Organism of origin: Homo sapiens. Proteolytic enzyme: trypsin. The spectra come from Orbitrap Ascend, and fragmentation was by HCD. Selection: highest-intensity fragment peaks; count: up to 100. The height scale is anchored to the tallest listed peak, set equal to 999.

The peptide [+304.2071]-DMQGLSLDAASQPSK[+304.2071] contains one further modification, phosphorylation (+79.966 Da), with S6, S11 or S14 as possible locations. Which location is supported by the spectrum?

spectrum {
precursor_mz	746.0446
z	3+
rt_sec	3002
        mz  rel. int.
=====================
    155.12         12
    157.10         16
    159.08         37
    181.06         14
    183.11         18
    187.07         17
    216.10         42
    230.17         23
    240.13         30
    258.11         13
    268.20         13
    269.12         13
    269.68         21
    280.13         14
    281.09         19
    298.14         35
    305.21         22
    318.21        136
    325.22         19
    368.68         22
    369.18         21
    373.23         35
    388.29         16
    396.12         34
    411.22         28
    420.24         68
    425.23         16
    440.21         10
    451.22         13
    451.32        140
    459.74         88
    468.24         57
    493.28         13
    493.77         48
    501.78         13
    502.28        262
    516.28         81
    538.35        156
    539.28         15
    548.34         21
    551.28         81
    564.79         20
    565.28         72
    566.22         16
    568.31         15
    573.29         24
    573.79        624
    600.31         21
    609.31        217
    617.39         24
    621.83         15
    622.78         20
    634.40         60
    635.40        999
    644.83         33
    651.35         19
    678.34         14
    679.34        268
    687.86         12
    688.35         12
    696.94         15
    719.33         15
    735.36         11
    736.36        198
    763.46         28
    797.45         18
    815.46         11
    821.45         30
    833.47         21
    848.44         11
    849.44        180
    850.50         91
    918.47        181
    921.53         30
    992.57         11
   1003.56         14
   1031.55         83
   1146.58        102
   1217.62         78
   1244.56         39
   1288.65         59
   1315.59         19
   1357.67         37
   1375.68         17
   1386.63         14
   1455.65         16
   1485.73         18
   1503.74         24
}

Assigned site S6: [+304.2071]-DMQGLS[+79.9663]LDAASQPSK[+304.2071]. What is seen for y5+ at 850.50, y6+ at 921.53 and b8+ at 1244.56 fits S6 and does not fit S11. Compatible with y3++ at 318.21, y2+ at 538.35 and y3+ at 635.40: S6. Not compatible: S14.

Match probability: 99%
Matched peaks:
  451.32 y1+
  538.35 y2+
  269.68 y2++
  635.40 y3+
  318.21 y3++
  763.46 y4+
  850.50 y5+
  921.53 y6+
  992.57 y7+
  420.24 b1+
  551.28 b2+
  679.34 b3+
  736.36 b4+
  849.44 b5+
  1244.56 b8+
  1315.59 b9+
  1386.63 b10+
  617.39 y3-H2O+
  373.23 y4-H2O++
  833.47 y5-NH3+
  719.33 b4-NH3+
  918.47 b6-H3PO4+
  1031.55 b7-H3PO4+
  1146.58 b8-H3PO4+
  1217.62 b9-H3PO4+
  1288.65 b10-H3PO4+
  1375.68 b11-H3PO4+
  1455.65 b11-H2O+
  1503.74 b12-H3PO4+
  651.35 a3+
  821.45 a5+
  159.08 internal-AS
  187.07 internal-DA
  216.10 internal-SQ
  258.11 internal-DAA
  281.09 internal-LS[+79.9663]
  396.12 internal-S[+79.9663]LD
  305.21 whole tag